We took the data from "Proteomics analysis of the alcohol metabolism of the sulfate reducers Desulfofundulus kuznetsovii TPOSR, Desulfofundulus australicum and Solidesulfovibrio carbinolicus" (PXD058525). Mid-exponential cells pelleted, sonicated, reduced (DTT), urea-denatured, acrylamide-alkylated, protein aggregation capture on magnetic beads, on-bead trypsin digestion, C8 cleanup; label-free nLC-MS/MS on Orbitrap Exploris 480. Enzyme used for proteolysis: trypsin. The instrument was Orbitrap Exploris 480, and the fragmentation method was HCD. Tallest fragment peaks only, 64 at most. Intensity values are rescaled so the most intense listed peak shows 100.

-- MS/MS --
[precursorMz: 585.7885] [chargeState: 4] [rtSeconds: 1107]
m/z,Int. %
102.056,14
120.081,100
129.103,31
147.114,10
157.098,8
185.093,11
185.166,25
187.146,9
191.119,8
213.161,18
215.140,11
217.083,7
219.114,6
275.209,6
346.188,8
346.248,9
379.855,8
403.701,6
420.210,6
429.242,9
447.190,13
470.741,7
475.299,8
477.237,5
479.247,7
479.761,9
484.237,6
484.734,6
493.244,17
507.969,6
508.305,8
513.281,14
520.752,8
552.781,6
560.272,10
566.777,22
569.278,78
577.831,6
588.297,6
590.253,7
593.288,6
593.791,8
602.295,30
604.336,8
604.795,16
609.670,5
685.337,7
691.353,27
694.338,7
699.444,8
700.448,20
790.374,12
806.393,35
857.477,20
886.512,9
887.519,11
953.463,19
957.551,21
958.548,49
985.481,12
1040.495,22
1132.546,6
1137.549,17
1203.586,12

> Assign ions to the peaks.
147.114 -> y1, 275.209 -> y2, 346.248 -> y3, 604.336 -> y5, 346.188 -> y6^2, 806.393 -> y7, 403.701 -> y7^2, 953.463 -> y8, 477.237 -> y8^2, 1040.495 -> y9, 520.752 -> y9^2, 1137.549 -> y10, 569.278 -> y10^2, 379.855 -> y10^3, 604.795 -> y11^2, 985.481 -> b8, 493.244 -> b8^2, 1132.546 -> b9, 566.777 -> b9^2, 1203.586 -> b10, 602.295 -> b10^2, 694.338 -> b12^2, 129.103 -> y1-18, 560.272 -> y10-18^2, 508.305 -> b4-18, 420.210 -> b7-17^2, 484.237 -> b8-18^2, 484.734 -> b8-17^2, 593.288 -> b10-18^2, 593.791 -> b10-17^2, 685.337 -> b12-18^2, 157.098 -> int. PS-28, 185.093 -> int. PS, 191.119 -> int. FA-28, 217.083 -> int. SE, 219.114 -> int. FA, 447.190 -> int. PSFD, 102.056 -> E immonium, 120.081 -> F immonium

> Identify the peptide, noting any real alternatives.
LKHFENSEFAPSFDSEEAKK
Conf.: 0.99